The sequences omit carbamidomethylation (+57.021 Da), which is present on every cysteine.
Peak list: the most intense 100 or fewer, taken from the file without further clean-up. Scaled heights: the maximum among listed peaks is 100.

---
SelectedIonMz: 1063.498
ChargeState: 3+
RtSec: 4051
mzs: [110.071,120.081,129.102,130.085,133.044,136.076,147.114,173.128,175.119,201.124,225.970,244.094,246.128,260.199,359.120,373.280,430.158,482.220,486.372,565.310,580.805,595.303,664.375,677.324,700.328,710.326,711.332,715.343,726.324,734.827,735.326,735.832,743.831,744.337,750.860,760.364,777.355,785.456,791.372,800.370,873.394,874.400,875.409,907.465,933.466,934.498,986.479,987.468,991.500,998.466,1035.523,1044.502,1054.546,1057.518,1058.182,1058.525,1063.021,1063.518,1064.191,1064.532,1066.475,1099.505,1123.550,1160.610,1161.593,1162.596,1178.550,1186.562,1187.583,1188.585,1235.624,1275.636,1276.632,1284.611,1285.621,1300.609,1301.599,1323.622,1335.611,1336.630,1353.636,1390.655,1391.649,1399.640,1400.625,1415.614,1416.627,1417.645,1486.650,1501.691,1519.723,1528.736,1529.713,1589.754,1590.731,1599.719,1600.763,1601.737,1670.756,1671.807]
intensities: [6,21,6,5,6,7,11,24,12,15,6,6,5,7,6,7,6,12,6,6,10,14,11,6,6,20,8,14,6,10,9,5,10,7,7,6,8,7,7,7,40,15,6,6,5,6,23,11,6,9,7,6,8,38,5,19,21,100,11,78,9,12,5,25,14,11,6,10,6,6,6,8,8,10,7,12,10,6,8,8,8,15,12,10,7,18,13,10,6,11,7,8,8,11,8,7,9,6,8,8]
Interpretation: TVNEDRPWTGQDSLAQDDPEM[Oxidation]WDLLLK
Estimated probability: 0.99
Theoretical neutral mass: 3187.4768 Da; Matched intensity: 30%; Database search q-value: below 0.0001; Residues whose order the peaks leave open: T1-V2, N3-R6, P7-W8, G10-Q11, P19-E20, M21-D23
Fragment matches: 1160.610: y9, 173.128: a2, 201.124: b2, 1390.655: y11, 715.343: b6, 1099.505: b9, 1391.649: y11 M+1, 1501.691: y12-NH3, 147.114: y1, 1589.754: y13, 743.831: b13++, 580.805: y9++, 1399.640: b12, 1284.611: b11, 734.827: b13-H2O++, 735.326: b13-H2O++ M+1, 998.466: b8, 1670.756: b15, 1276.632: y10 M+1, 1275.636: y10, 260.199: y2, 744.337: b13++ M+1, 1285.621: b11 M+1, 800.370: b14++, 373.280: y3, 1599.719: b14, 750.860: y12-H2O++, 791.372: b14-H2O++, 1486.650: b13, 129.102: y1-H2O, 430.158: int. AQDD, 700.328: b12++, 934.498: y7, 486.372: y4, 359.120: int. NED, 735.832: b13-H2O++ M+2, 130.085: y1-NH3

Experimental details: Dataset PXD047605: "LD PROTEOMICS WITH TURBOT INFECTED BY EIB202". Source species: Scophthalmus maximus. Recorded for this sample: material: liver lipid droplets; time: 48 hours post-injection; treatment: PBS injection (control). The proteins were cleaved with trypsin. Fragmentation: HCD; instrument: Q Exactive HF.